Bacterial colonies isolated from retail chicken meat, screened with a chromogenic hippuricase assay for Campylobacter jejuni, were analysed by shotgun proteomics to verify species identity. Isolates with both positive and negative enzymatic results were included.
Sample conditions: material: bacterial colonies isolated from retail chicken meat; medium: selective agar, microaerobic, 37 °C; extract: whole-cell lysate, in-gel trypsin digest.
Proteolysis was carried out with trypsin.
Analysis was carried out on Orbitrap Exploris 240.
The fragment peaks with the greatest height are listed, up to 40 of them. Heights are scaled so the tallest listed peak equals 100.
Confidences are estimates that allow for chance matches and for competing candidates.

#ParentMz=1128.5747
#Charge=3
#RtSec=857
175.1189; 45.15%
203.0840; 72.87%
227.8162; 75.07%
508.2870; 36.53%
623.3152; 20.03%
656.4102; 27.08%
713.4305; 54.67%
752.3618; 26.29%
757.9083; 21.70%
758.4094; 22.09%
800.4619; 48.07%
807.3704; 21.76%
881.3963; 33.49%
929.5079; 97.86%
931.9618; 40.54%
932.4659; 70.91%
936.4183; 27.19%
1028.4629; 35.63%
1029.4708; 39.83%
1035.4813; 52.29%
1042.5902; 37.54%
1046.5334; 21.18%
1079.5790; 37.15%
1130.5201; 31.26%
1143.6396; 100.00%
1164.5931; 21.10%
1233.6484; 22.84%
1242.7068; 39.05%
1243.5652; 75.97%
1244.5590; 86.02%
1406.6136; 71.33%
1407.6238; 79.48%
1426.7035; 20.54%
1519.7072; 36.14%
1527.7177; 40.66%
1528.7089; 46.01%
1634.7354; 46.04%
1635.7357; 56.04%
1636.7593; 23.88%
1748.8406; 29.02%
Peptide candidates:
* VM(+15.99)TTFGVFGTVLSIDEADNQVTIESGPGTILR (prob. 0.90)
Monoisotopic mass: 3382.6966 Da; Observed mass: 3382.702 Da
Annotation: 175.1189: y_1 | 656.4102: y_6 | 713.4305: y_7 | 752.3618: b_7 | 800.4619: y_8 | 929.5079: y_9 | 1042.5902: y_10 | 1046.5334: y_30+++ | 1143.6396: y_11 | 1242.7068: y_12